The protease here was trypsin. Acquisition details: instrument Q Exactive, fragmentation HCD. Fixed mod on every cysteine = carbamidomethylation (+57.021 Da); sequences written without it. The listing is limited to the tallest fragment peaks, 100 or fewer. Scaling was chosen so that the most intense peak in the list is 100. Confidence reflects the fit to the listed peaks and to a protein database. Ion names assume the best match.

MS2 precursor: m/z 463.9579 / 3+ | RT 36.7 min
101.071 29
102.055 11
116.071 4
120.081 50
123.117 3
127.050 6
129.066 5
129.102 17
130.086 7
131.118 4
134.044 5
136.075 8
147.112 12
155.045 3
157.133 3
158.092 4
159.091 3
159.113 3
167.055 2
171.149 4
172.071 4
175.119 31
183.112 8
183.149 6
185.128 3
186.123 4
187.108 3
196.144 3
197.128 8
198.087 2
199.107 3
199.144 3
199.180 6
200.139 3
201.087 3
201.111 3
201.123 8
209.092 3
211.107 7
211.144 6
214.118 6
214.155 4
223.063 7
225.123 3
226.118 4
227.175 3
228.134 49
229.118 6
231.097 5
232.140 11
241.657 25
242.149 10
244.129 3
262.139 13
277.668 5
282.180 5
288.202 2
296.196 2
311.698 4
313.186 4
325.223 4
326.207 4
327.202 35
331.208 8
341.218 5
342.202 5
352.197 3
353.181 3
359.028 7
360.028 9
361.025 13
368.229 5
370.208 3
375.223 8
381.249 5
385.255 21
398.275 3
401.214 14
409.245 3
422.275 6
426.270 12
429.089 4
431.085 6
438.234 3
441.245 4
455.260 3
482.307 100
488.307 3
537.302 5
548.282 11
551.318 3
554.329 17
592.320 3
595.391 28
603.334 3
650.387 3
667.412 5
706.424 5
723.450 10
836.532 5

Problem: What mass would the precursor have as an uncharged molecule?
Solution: Subtract 1.00728 from the m/z and multiply the result by 3: 1388.852 Da.

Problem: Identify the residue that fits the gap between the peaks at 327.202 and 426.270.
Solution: The difference is 99.068, which corresponds to valine (V), residue mass 99.068.

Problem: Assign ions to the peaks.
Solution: {"imm(Q)": 101.071, "y_1-NH3+": 158.092, "int. VV-CO": 171.149, "y_1+": 175.119, "int. LP-CO": 183.149, "int. NV-CO": 186.123, "int. VV": 199.144, "a_2+": 200.139, "b_2-NH3+": 211.107, "int. LP": 211.144, "int. NV": 214.118, "int. QI-CO": 214.155, "b_2+": 228.134, "y_4++": 241.657, "int. QI": 242.149, "y_2+": 288.202, "int. NVV": 313.186, "b_3+": 327.202, "int. VQI": 341.218, "y_3-NH3+": 368.229, "int. QIQ": 370.208, "y_3+": 385.255, "a_4+": 398.275, "b_4-NH3+": 409.245, "b_4+": 426.270, "int. NVVQ": 441.245, "y_4+": 482.307, "b_5-NH3+": 537.302, "b_5+": 554.329, "y_5+": 595.391, "b_6-NH3+": 650.387, "b_6+": 667.412, "y_6-NH3+": 706.424, "y_6+": 723.450, "y_7+": 836.532}

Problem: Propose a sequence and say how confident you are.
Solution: LNVVQIQLPPLR 0.99

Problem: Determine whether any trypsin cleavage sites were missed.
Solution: No missed sites.

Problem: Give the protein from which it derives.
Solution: DNA-binding transcriptional regulator NtrC (COPRO5265_0370, B5Y7I9, Coprothermobacter proteolyticus), residues 314 to 325.